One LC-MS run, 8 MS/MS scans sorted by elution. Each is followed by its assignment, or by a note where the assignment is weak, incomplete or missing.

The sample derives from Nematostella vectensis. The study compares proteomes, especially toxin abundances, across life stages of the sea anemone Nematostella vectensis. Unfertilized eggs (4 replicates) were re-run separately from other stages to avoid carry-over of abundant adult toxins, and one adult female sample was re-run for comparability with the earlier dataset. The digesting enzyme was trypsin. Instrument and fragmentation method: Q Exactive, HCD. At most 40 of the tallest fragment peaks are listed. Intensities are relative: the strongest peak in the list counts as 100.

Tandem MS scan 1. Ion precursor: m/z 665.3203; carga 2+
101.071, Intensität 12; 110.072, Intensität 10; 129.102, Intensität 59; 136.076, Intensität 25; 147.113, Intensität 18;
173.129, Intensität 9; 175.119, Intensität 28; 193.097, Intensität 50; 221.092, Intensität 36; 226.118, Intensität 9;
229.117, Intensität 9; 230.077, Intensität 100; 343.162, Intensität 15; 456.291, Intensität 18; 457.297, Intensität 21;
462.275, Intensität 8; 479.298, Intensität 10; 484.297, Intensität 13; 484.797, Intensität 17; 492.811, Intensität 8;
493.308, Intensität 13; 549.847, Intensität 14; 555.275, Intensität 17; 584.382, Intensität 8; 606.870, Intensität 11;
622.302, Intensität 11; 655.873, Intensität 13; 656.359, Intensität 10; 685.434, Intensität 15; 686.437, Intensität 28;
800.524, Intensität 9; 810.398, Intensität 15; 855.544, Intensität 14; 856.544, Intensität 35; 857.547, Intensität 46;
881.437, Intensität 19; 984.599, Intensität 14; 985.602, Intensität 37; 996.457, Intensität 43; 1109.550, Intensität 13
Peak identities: 110.072 is immonium H; 129.102 is y1-H2O; 147.113 is y1; 226.118 is b2-H2O
Leading candidate: DKNWLLDC(cam)HK as its M+1 isotope 0.15 / DKN(deam)WLLDC(cam)HK 0.10 / another sequence or form 0.75
A deamidated peptide is hard to tell from a heavier isotope of the unmodified one.
Neutral mass: 1328.626 Da (M+1 peak)

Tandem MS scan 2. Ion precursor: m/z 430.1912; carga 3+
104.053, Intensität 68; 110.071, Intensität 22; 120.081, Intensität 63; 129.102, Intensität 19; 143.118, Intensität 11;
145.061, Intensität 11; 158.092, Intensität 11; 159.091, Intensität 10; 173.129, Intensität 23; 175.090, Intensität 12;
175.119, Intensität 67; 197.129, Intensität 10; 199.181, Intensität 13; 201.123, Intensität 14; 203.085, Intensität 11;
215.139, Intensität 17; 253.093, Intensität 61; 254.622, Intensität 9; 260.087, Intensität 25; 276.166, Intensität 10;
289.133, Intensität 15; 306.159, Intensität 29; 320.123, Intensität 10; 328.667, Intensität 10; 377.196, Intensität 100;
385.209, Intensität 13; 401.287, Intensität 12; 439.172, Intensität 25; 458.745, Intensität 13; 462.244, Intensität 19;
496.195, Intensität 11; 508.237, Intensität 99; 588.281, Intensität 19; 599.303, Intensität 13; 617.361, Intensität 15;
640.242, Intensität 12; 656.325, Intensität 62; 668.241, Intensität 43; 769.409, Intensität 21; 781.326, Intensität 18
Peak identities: 104.053 is immonium M; 110.071 is immonium H; 158.092 is y1-NH3; 159.091 is immonium W; 175.090 is int. MA-CO; 175.119 is y1; 203.085 is int. MA; 253.093 is b2; 254.622 is y4 2+; 289.133 is y2-NH3; 306.159 is y2; 377.196 is y3; 439.172 is b3; 496.195 is b4; 508.237 is y4; 668.241 is b6; 781.326 is b7
Leading candidate: DHWGN(deam)GLMAMR 0.95
Mods: deamidation on N5
From protein: Ferritin (NEMVEDRAFT_v1g208427, A7S8I5)
Neutral mass: 1287.552 Da

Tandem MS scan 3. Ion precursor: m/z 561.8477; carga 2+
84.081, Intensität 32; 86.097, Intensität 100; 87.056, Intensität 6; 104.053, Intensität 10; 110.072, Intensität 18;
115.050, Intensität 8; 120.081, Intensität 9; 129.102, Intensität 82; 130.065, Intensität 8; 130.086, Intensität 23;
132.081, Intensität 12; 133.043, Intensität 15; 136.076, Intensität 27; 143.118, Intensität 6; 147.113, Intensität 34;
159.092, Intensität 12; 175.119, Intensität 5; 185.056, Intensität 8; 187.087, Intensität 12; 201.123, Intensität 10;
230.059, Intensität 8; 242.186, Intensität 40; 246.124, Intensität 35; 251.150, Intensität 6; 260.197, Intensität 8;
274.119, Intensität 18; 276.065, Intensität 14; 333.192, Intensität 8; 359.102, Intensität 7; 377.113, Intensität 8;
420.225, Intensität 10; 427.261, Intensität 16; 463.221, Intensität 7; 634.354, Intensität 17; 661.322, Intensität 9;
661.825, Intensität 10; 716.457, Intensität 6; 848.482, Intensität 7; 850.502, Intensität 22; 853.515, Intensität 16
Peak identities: 84.081 is immonium K-NH3; 86.097 is immonium L/I; 110.072 is immonium H; 129.102 is a1; 130.086 is y1-NH3; 147.113 is y1; 242.186 is a2; 251.150 is int. IH; 260.197 is y2; 427.261 is y7 2+; 716.457 is y6; 853.515 is y7
Leading candidate: (cam)-VIHLETLLK 0.70 / another sequence or form 0.30
Neutral mass: 1121.681 Da

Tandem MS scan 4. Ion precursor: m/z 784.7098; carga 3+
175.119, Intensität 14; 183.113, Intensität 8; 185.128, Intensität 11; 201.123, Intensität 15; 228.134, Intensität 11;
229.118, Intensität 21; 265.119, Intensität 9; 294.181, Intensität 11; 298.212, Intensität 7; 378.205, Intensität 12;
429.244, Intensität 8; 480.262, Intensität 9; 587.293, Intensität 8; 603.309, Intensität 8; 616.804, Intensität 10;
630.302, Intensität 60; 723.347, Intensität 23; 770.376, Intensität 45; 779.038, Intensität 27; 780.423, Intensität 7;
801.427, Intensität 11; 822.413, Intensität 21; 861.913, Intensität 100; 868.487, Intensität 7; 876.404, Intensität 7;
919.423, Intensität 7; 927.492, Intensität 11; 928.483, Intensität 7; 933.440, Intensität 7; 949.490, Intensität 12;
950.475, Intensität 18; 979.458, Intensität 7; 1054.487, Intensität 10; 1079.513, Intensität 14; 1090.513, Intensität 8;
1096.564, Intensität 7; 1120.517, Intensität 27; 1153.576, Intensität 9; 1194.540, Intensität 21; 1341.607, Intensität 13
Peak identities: 175.119 is y1; 228.134 is b2; 603.309 is int. PFAMR; 616.804 is b10 2+; 630.302 is b5; 779.038 is parent-NH3 3+; 861.913 is y14 2+; 876.404 is y7; 919.423 is y15 2+; 979.458 is b16 2+; 1054.487 is y17-NH3 2+; 1120.517 is y9
Leading candidate: (carb)-AIMRDPFAMRPFFGYNYGR 0.35 / another sequence or form 0.65
Neutral mass: 2351.108 Da

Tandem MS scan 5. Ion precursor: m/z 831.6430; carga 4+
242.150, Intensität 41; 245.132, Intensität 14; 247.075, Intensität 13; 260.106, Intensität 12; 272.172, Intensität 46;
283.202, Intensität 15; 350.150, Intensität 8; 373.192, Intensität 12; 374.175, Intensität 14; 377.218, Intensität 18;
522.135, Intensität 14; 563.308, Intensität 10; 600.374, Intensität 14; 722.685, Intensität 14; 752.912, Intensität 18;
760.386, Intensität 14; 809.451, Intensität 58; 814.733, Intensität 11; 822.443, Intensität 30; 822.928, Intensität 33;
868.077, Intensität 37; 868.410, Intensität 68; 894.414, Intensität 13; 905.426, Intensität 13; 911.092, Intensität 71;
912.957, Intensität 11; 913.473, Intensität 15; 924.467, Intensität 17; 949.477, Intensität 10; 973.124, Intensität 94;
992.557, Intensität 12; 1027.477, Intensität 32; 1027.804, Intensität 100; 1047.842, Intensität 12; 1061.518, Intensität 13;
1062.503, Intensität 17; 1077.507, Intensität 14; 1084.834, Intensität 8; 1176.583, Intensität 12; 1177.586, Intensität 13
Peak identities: 242.150 is b3; 722.685 is y18 3+; 760.386 is y19 3+; 814.733 is y20 3+; 868.077 is y21 3+; 868.410 is y21 3+ M+1; 911.092 is y22 3+; 912.957 is y15 2+; 924.467 is y8; 973.124 is y23 3+; 1027.477 is b16 2+
Leading candidate: AGLYWEC(cam)YLPEDFRRPQTDSAMEAFIR as its M+2 isotope 0.75 / another sequence or form 0.25
Neutral mass: 3322.543 Da (M+2 peak)

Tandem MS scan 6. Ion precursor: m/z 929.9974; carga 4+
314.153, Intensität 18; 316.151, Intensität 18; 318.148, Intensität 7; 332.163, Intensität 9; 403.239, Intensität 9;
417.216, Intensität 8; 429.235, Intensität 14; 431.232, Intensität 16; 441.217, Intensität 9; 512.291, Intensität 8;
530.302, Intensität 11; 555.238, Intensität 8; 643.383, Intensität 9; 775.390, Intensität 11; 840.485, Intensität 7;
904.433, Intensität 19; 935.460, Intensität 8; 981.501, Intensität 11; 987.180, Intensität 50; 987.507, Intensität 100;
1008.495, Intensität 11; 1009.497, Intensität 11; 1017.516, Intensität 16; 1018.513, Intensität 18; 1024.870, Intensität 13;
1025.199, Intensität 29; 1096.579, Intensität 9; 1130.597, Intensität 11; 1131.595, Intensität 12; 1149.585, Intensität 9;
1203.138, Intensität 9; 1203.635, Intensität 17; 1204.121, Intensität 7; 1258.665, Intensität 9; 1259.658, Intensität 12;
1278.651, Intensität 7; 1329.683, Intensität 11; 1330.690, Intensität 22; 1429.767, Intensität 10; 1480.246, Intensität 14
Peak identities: 314.153 is b3-H2O; 318.148 is int. SMV; 332.163 is b3; 403.239 is a4; 417.216 is int. SMVV; 431.232 is b4; 512.291 is b5-H2O; 530.302 is b5; 555.238 is int. PNEVD; 643.383 is b6; 935.460 is y8; 987.180 is y27 3+; 987.507 is y27 3+ M+1; 1024.870 is y28 3+; 1025.199 is y28 3+ M+1; 1131.595 is y10-H2O; 1149.585 is y10; 1203.138 is y22 2+; 1203.635 is y22 2+ M+1; 1278.651 is y11; 1480.246 is y27 2+
Leading candidate: LSMVVLLPNEVDGLGKLESSLNKETLQEAMTSLR as its M+2 isotope 0.85 / another sequence or form 0.15
Mods: none
From protein: Serpin domain-containing protein (NEMVEDRAFT_v1g186693, A7S7S1)
Neutral mass: 3715.960 Da (M+2 peak)

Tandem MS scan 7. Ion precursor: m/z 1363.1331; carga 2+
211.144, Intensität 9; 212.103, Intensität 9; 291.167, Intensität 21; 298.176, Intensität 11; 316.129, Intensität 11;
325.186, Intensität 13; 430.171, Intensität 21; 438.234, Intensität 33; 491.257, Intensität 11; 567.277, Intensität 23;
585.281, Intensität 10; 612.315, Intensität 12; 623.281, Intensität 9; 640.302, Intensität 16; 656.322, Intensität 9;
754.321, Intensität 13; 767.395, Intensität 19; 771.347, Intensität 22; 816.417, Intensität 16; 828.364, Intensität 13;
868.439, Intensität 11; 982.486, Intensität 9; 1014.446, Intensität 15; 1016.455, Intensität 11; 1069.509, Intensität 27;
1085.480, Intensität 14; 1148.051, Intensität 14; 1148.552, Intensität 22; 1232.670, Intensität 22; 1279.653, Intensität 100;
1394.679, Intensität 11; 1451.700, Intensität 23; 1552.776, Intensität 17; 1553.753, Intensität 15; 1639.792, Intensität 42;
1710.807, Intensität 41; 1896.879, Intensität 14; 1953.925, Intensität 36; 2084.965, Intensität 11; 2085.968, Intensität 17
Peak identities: 211.144 is int. PL; 212.103 is int. NP; 291.167 is y3; 298.176 is int. PLS; 316.129 is b2; 325.186 is int. NPL; 430.171 is b3; 438.234 is y4; 567.277 is y5; 585.281 is int. PLMGW; 612.315 is a5; 623.281 is b5-NH3; 640.302 is b5; 656.322 is int. PLMGWA; 754.321 is b6-NH3; 767.395 is y7; 771.347 is b6; 828.364 is b7; 868.439 is y8; 982.486 is y9; 1014.446 is b8; 1069.509 is y10; 1085.480 is b9; 1148.051 is y22 2+; 1148.552 is y22 2+ M+1; 1279.653 is y12; 1394.679 is y13; 1451.700 is y14; 1639.792 is y16; 1710.807 is y17; 1896.879 is y18; 1953.925 is y19; 2084.965 is y20; 2085.968 is y20 M+1
Leading candidate: WENPLMGWASTGDPLSNTSLEFGSK as its M+1 isotope 0.99
Mods: none
From protein: NADH dehydrogenase [ubiquinone] iron-sulfur protein 4, mitochondrial (NEMVEDRAFT_v1g236104, A7SYP5)
Neutral mass: 2724.252 Da (M+1 peak)

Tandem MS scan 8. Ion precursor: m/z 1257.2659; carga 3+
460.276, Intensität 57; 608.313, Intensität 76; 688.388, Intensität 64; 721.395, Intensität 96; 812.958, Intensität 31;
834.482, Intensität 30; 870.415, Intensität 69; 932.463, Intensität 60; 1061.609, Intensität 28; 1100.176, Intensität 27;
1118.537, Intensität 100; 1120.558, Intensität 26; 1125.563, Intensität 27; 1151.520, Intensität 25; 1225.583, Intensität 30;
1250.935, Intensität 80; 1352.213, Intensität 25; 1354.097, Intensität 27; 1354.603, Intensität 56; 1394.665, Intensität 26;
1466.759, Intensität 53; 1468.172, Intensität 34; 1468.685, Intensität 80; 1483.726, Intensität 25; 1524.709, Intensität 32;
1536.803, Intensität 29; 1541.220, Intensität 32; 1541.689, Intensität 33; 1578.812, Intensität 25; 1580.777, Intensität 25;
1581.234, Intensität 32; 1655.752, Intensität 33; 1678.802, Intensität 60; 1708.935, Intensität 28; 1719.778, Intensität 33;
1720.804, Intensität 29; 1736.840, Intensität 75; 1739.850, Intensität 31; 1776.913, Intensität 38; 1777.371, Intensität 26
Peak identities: 460.276 is y4; 608.313 is b6; 688.388 is y6; 721.395 is b7; 834.482 is b8; 870.415 is y14 2+; 932.463 is y8; 1061.609 is b10; 1118.537 is y9; 1250.935 is parent-H2O 3+; 1354.603 is y21 2+; 1466.759 is b13; 1468.172 is y23 2+; 1468.685 is y23 2+ M+1; 1524.709 is y24 2+; 1541.220 is b25 2+; 1581.234 is y25 2+; 1719.778 is b28 2+; 1739.850 is y14
Leading candidate: ISNVGHLLNLEEFWFN(deam)DNQLEHWEDLDELAK as its M+1 isotope 0.80 / ISNVGHLLNLEEFWFNDN(deam)QLEHWEDLDELAK as its M+1 isotope 0.05 / another sequence or form 0.15
Neutral mass: 3768.776 Da (M+1 peak)